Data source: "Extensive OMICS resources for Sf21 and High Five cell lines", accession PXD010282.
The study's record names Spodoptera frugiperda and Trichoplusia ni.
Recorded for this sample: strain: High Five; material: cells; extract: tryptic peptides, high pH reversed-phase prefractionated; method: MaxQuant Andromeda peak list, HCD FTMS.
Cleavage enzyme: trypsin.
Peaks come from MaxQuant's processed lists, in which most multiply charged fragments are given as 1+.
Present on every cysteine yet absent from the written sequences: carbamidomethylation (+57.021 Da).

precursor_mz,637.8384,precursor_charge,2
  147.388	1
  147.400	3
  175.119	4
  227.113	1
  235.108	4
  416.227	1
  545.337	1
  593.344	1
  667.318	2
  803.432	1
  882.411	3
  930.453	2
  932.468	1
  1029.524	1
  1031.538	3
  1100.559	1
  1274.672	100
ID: SRVEEELSVAR
ID confidence: 90%
Competing matches: none
Elemental formula: C52H91N17O20
Theoretical neutral mass: 1273.6626 Da
Matched intensity: 88%
Bonds covered: 7 of 10
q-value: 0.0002
Precursor neutral mass: 1273.662 Da
Residues the ladder does not order: S1-R2, L7-S8
Fragment matches:
ion	m/z
y1	175.12
b2-NH3	227.11
y5	545.34
y7	803.43
b8	930.45
y8	932.47
b9	1029.52
y9	1031.54
b10	1100.56
precursor	1274.67